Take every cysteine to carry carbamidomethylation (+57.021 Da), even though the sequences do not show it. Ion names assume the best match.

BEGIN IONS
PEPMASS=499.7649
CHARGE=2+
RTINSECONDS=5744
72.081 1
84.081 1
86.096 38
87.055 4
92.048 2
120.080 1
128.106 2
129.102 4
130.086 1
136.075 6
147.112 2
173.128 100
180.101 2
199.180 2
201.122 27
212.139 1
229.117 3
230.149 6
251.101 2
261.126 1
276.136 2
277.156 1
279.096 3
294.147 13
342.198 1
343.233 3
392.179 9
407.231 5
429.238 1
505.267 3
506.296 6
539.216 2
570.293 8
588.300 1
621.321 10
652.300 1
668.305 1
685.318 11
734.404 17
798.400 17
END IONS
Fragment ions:
147.11,y1 +K
294.15,y2 +M[Oxidation]
407.23,y3 +L
570.29,y4 +Y
685.32,y5 +D
798.40,y6 +L
201.12,b2 +SL
129.10,y1-H2O
130.09,y1-NH3
230.15,y2-CH4SO
276.14,y2-H2O
343.23,y3-CH4SO
506.30,y4-CH4SO
621.32,y5-CH4SO
734.40,y6-CH4SO
173.13,a2
229.12,int(LD)
251.10,int(DY-CO)
261.13,int(LM[Oxidation])
277.16,int(YL)
279.10,int(DY)
342.20,int(LLD)
392.18,int(LDY)
505.27,int(LLDY)
539.22,int(DYLM[Oxidation])
84.08,immonium K-NH3
86.10,immonium L/I
136.08,immonium Y
Assignment: SLLDYLM[Oxidation]K (prob. 99%)
Formula: C45H75N9O14S
Calculated monoisotopic mass: 997.5154 Da
Explained intensity: 94%
Cleavages seen: 6 of 7
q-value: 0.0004
Order not fixed by the main ion series: S1-L2

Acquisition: Digestion was done with trypsin. Fragmentation was carried out by HCD, with Q Exactive as the instrument.